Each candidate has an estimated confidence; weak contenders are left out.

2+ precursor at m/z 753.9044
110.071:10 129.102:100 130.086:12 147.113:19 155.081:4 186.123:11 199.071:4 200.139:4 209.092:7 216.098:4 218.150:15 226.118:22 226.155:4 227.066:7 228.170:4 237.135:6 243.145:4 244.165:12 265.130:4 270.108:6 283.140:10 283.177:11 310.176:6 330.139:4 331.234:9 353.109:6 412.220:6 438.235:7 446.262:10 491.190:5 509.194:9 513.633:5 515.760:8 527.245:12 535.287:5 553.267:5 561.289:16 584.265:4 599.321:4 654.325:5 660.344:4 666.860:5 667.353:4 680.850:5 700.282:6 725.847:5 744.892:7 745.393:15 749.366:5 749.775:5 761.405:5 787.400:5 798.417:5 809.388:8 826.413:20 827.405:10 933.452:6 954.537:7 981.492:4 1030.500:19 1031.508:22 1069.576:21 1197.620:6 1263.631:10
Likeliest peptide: SGANINRIKDQYK
Est. probability: 99%
Elemental formula: C64H107N21O21 | Calculated mass: 1505.7950 Da | Cleavages seen: 6 of 12 | Measured neutral mass: 1505.794 Da
Ions assigned: 129.102 is y1-H2O; 130.086 is y1-NH3; 147.113 is y1; 216.098 is b3; 310.176 is y2; 330.139 is b4; 438.235 is y3; 535.287 is b10^2; 553.267 is y4; 599.321 is b11^2; 680.850 is b12^2; 744.892 is precursor-H2O^2; 745.393 is precursor-NH3^2; 954.537 is b9; 1069.576 is b10; 1197.620 is b11

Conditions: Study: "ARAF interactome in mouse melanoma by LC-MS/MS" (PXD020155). Species: Mus musculus. The sample: strain: NRAS-mutated mouse melanoma cells; material: cultured melanoma cells; medium: HAM F-12 with 10% fetal bovine serum; extract: anti-ARAF immunoprecipitation, on-bead tryptic digest. The digest was prepared with trypsin. Spectra from Q Exactive HF-X, fragmentation method HCD.